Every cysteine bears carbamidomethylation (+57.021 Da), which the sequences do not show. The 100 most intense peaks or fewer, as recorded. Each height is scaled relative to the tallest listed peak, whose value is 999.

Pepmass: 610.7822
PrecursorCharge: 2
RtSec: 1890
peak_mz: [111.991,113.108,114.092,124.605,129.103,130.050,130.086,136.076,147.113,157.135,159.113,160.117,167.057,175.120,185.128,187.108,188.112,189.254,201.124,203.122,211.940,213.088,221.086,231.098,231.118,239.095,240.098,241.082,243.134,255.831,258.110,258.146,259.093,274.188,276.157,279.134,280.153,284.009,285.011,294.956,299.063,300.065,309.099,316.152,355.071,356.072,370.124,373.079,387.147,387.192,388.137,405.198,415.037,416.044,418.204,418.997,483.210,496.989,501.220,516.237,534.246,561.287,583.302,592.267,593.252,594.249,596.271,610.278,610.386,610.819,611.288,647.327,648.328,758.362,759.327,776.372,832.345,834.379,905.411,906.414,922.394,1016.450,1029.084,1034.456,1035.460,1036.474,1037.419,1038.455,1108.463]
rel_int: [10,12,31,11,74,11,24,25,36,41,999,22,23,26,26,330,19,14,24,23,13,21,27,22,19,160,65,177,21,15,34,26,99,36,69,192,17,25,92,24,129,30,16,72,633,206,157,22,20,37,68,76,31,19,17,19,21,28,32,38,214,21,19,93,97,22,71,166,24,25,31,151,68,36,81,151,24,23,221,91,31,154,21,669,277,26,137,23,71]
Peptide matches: {"SVEEEIEQ[Deamidated]EK": "high"}
Modified residues: deamidation on Q8
Calculated monoisotopic mass: 1219.5456 Da
Precursor error: +3.5 ppm
Share of listed intensity explained: 58%
Protein match: Intraflagellar transport protein 74 homolog (IFT74, Q96LB3)
Location: 203-212
Measured neutral mass: 1219.550 Da
Stretches of unproven order: S1-V2
Assigned peaks:
* 129.103 = y1-H2O
* 130.086 = y1-NH3
* 147.113 = y1
* 159.113 = a2
* 160.117 = a2 isotope
* 187.108 = b2
* 188.112 = b2 isotope
* 231.098 = int. EE-CO
* 241.082 = int. EE-H2O
* 243.134 = int. EI
* 258.146 = y2-H2O
* 259.093 = int. EE
* 276.157 = y2
* 316.152 = b3
* 370.124 = int. EEE-H2O
* 387.192 = y3-H2O
* 388.137 = int. EEE
* 405.198 = y3
* 501.220 = int. EEEI
* 516.237 = y4-H2O
* 534.246 = y4
* 647.327 = y5
* 648.328 = y5 isotope
* 758.362 = y6-H2O
* 776.372 = y6
* 905.411 = y7
* 906.414 = y7 isotope
* 1016.450 = y8-H2O
* 1034.456 = y8
* 1035.460 = y8 isotope

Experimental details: Derived from Homo sapiens. Peptides were produced with trypsin as the protease. How were the ions fragmented? By HCD.